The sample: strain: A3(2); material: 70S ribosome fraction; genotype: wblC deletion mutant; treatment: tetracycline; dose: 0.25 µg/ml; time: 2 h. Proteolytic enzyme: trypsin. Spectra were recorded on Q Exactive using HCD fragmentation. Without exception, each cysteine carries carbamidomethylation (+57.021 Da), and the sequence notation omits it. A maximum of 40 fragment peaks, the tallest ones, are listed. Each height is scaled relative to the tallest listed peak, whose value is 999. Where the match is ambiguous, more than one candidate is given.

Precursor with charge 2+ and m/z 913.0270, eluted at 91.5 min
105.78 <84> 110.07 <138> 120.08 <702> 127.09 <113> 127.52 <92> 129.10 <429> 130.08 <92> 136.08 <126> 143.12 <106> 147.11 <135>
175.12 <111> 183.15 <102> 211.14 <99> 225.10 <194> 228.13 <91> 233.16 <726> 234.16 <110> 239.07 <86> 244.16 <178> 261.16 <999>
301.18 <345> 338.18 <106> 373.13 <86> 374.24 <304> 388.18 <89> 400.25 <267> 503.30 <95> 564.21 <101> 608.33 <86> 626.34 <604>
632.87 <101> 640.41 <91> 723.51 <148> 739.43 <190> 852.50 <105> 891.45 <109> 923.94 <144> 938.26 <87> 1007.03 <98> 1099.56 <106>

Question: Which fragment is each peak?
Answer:
261.16 → b2
233.16 → a2
120.08 → F immonium
626.34 → y6
129.10 → y1-H2O
301.18 → y3
374.24 → b3
400.25 → y4
739.43 → y7
244.16 → y2
147.11 → y1
852.50 → y8
183.15 → internal LP-CO
211.14 → internal LP
130.08 → y1-NH3
608.33 → y6-H2O

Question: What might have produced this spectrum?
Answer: FILVDAADKILPEVGPK, 0.90

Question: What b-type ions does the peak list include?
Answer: b2 and b3.

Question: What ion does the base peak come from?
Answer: Peak m/z 261.16 -> b2: the first 2 residues (FI), charge 1+.